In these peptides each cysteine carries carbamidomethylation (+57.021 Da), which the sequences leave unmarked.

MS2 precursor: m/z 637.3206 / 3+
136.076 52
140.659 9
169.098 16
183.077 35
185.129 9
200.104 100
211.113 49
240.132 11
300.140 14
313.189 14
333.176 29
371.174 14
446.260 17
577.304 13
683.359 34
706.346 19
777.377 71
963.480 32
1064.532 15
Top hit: AQLPAMAYTSVAEMLGEK
Posterior probability: 0.99
Mods: none | Elemental formula: C83H136N20O27S2 | Theoretical neutral mass: 1908.9325 Da | Error: +3.9 ppm | Share of listed intensity explained: 86% | Cleavages seen: 10 of 17 | Taxon: Brucella abortus | Precursor neutral mass: 1908.940 Da
Peak assignments: 333.176: y3, 446.260: y4, 577.304: y5, 706.346: y6, 777.377: y7, 963.480: y9, 1064.532: y10, 200.104: b2, 313.189: b3, 683.359: b7, 183.077: b2-NH3, 169.098: PA internal, 300.140: PAM internal, 371.174: PAMA internal, 136.076: imm. Y

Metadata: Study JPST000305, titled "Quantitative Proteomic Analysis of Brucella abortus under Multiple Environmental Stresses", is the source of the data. The sample originates from Brucella abortus. Experimental condition: strain: 104-M; material: cells. Protease used: trypsin. The peptides were measured on Q Exactive.